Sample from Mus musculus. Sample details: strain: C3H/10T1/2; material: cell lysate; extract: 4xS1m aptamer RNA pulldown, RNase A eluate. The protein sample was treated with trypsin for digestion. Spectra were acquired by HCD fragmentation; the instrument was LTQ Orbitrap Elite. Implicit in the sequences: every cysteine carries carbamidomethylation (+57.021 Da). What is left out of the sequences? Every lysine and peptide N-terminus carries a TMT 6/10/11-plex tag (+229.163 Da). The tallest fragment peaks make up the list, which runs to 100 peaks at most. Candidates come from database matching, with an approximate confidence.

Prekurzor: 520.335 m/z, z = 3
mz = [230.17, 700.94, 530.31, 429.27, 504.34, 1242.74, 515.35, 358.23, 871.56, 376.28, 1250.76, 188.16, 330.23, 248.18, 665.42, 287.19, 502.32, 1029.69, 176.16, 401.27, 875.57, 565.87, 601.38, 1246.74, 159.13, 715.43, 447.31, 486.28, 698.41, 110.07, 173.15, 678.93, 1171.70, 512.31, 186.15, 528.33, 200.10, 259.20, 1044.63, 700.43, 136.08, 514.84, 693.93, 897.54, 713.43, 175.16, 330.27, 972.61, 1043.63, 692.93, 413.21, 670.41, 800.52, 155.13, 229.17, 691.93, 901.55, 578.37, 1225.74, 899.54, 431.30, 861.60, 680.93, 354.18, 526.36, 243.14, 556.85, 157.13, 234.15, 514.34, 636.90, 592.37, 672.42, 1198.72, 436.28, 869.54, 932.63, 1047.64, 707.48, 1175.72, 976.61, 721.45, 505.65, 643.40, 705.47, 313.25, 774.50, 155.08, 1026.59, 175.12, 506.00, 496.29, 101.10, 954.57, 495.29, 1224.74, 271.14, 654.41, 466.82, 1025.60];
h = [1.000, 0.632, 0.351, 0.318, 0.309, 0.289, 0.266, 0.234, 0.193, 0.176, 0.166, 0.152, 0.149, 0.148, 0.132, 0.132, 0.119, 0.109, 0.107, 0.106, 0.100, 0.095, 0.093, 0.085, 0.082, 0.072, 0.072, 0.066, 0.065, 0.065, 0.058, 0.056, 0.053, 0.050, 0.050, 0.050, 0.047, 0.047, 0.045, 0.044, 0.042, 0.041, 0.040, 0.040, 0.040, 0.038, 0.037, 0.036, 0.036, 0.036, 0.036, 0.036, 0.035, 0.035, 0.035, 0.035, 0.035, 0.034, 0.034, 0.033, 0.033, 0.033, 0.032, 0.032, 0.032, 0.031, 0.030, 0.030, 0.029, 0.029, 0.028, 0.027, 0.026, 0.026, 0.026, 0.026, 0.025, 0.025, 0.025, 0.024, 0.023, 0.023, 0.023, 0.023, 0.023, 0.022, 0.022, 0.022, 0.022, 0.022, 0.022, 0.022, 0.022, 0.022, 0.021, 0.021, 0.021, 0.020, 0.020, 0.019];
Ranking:
  GAATPAKGAK (prob. 99%)
Mods: only the fixed ones
Chemical formula: C61[13C]12H126N15[15N]3O18
Matched intensity: 48%
Bond coverage: 9 of 9
Taxon: Mus musculus
Observed mass: 1557.983 Da
Assigned peaks: tag ion at 230.17, b4 at 530.31, b3 at 429.27, y3 at 504.34, y6 2+ at 515.35, b2 at 358.23, y1 at 376.28, a2 at 330.23, b1 at 287.19, a4 at 502.32, y6 at 1029.69, a3 at 401.27, y7 2+ at 565.87, y2 at 447.31, b6 at 698.41, b4-H2O at 512.31, b7 2+ at 528.33, a1 at 259.20, a6 at 670.41, y4 2+ at 431.30, y4 at 861.60, internal PAK at 526.36, b8 2+ at 556.85, y9 2+ at 636.90, b9 2+ at 592.37, y5 at 932.63, internal PAKGA at 654.41, y5 2+ at 466.82